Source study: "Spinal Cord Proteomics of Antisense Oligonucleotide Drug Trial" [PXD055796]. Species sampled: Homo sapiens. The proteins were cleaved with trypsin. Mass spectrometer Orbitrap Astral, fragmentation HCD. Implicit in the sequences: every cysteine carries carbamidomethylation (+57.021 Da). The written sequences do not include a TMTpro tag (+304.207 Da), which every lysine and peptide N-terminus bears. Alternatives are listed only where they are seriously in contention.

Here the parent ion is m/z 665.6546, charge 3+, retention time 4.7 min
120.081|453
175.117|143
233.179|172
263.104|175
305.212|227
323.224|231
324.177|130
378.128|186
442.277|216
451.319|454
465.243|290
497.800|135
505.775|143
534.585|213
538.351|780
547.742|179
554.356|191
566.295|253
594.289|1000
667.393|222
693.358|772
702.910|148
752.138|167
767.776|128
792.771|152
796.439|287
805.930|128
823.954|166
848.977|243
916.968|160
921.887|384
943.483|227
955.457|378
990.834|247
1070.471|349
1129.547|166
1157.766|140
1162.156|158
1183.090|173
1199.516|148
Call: CEVFDDEEESK
Certainty: secure, 99%
Not ruled out: none
Modifications: only the fixed ones; Elemental formula: C72[13C]14H133N15[15N]4O32S; Monoisotopic mass: 1993.9436 Da; Intensity explained: 57%; Bond coverage: 9 of 10; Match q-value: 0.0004; Organism: Homo sapiens; Precursor neutral mass: 1993.942 Da; Residues whose order the peaks leave open: F4-D5
Fragment ions: b2 = 594.29, y2 = 538.35, b3 = 693.36, y1 = 451.32, imm F = 120.08, b5 = 955.46, b6 = 1070.47, b1 = 465.24, y4 = 796.44, a2 = 566.30, tag ion = 305.21, y3 = 667.39, internal FDD = 378.13, internal FD = 263.10, b7 = 1199.52